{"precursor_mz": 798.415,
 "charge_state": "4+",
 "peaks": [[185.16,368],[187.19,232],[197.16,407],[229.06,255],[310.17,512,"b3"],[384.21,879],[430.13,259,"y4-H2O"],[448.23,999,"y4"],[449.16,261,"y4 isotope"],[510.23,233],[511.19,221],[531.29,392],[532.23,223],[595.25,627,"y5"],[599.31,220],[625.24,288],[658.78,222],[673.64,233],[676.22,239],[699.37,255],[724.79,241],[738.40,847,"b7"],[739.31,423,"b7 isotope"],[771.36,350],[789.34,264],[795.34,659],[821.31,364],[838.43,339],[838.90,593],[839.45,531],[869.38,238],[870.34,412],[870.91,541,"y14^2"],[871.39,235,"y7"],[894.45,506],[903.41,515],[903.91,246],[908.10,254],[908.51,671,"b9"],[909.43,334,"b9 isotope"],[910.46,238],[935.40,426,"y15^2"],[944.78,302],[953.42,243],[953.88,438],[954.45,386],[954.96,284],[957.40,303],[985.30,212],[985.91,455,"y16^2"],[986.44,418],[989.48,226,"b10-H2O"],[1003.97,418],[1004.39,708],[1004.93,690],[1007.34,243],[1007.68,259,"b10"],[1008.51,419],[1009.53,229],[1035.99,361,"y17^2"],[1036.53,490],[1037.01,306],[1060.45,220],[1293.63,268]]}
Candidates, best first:
#1 LPVIAEDLGVITTEVEQLRDQFEFPGM[+15.9949]K: strong
PTMs: oxidation on M27
Elemental formula: C143H228N34O46S
Intensity explained: 30%
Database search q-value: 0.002
Observed mass: 3189.631 Da
Stretches of unproven order: L1-V3, I4-D7, L8-G9, V15-Q21, F22-E23, P25-K28

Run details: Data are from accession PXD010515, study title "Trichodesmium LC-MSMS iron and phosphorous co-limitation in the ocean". The sample was prepared from Trichodesmium erythraeum IMS101. Sample details: strain: IMS101. Proteolytic enzyme: trypsin. Run on Orbitrap Fusion. Fragments were measured at unit resolution, so match them within 0.5 m/z.